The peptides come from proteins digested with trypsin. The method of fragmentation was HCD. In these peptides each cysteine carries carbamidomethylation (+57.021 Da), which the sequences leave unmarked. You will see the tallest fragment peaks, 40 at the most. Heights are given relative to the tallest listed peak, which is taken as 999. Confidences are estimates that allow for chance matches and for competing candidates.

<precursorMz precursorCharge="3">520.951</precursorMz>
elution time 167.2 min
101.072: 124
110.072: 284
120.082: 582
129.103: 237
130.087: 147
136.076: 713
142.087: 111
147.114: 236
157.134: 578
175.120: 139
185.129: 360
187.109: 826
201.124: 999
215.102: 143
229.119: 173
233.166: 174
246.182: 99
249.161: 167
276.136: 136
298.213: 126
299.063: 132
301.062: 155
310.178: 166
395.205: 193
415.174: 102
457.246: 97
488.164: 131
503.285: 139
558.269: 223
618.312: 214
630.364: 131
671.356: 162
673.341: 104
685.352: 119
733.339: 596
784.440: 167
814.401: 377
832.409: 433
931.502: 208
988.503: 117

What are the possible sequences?
ALLFQGVVDDEQVK
P(correct): 99%

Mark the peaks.
imm Q 101.072; imm F 120.082; y1-H2O 129.103; y1-NH3 130.087; y1 147.114; a2 157.134; b2 185.129; internal VD-CO 187.109; internal VD 215.102; y2 246.182; internal FQ 276.136; b3 298.213; internal DDEQ 488.164; y4 503.285; y5 618.312; b6 630.364; y6 733.339; y7-H2O 814.401; y7 832.409; y9 988.503

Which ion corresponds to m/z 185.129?
That's b2 at m/z 185.129, in other words the first 2 residues (AL), charge 1+.

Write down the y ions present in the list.
y1, y2, y4, y5, y6, y7 and y9.

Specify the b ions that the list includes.
b2, b3 and b6.

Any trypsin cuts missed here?
None.